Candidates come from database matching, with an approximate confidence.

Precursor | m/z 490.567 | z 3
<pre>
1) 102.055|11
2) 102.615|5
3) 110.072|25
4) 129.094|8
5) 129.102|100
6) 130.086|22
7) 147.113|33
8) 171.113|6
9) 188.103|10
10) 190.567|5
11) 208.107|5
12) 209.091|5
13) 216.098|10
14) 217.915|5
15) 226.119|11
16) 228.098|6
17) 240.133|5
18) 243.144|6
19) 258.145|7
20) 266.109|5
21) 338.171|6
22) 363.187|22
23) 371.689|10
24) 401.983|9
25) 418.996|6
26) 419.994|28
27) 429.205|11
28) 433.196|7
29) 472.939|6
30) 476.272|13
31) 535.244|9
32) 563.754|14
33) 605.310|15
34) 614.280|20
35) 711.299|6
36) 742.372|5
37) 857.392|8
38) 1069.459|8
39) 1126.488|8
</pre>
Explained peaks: {"129.102": "y1-H2O", "147.113": "y1", "110.072": "imm. H", "363.187": "y3", "130.086": "y1-NH3", "614.280": "y11++", "605.310": "y5", "563.754": "y10++", "476.272": "y4", "429.205": "y7++", "226.119": "b2-NH3", "102.055": "imm. E", "371.689": "y6++", "188.103": "NT-CO internal", "216.098": "NT internal", "535.244": "y9++", "1069.459": "y9", "857.392": "y7", "1126.488": "y10", "433.196": "b8++", "258.145": "y2-H2O", "243.144": "b2", "711.299": "b7-NH3", "742.372": "y6"}
Peptide call: KNTGPDDHEISEK
Probability correct: 0.99
Calculated monoisotopic mass: 1468.6794 Da; Explained intensity: 79%; Cleavages seen: 9 of 12; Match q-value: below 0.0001

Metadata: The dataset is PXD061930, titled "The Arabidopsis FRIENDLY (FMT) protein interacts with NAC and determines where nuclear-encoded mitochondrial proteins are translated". The analysed material came from Arabidopsis thaliana. Seedlings grown 8 days in liquid medium, labelled 6 h with 100 µM biotin (optionally 1 h cycloheximide pre-treatment); streptavidin purification of biotinylated proteins, on-bead trypsin digestion; EASY-nLC 1000 with Q Exactive Plus. Sample conditions: material: seedlings; time: 8 days growth, 6 h biotin labelling; medium: liquid medium; extract: streptavidin-purified biotinylated proteins, on-bead trypsin digest. The proteins had been digested by trypsin. Acquired on Q Exactive Plus.